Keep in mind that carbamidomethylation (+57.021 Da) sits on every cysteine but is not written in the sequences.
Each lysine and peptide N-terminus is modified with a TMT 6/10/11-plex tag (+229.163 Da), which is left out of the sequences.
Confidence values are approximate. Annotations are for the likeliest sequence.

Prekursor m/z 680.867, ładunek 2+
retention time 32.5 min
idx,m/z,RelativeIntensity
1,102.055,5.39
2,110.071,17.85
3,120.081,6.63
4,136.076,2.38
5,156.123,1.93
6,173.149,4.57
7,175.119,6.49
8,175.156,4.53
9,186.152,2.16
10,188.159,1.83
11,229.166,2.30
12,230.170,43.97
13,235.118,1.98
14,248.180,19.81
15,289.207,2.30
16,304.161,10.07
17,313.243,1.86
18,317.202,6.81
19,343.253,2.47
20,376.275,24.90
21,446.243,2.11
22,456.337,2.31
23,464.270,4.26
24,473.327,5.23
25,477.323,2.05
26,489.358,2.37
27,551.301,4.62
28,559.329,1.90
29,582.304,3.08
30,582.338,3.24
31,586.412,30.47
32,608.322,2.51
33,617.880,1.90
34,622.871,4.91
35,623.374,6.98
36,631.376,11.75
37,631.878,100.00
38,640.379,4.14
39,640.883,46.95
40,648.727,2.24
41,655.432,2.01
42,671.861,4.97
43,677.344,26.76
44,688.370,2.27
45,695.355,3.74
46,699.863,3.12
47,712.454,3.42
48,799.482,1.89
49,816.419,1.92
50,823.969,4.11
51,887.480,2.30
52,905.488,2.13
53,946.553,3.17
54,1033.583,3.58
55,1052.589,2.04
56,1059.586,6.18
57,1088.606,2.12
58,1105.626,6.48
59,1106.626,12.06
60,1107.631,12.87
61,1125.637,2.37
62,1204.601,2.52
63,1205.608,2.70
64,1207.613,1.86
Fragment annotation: y1 (376.275) | y2 (489.358) | y3 (586.412) | b1 (317.202) | b2 (464.270) | b3 (551.301) | b4 (608.322) | y4-98 (655.432) | y5-98 (712.454) | y6-98 (799.482) | y7-98 (946.553) | b5-98 (677.344) | b7-98 (887.480) | a1 (289.207) | prec-98^2+ (631.878) | prec-18^2+ (671.861) | F immonium (120.081) | intact tag (230.170)
Sequences that fit:
* SFSGS(+79.97)PLK 99%
Mods: phosphorylation on S5 | Chemical formula: C53[13C]8H100N11[15N]2O19P | Calculated mass: 1359.7205 Da | Backbone bonds with an ion: 7 of 7 | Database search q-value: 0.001 | Stretches of unproven order: none

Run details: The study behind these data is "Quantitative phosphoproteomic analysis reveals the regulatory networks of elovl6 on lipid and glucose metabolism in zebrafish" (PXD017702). The sample material stems from Danio rerio. Sample conditions: material: liver; extract: IMAC phosphopeptide enrichment; tmt mix: wild type and elovl6 knockout livers. Digest: trypsin. Recorded with HCD fragmentation (instrument: Q Exactive Plus).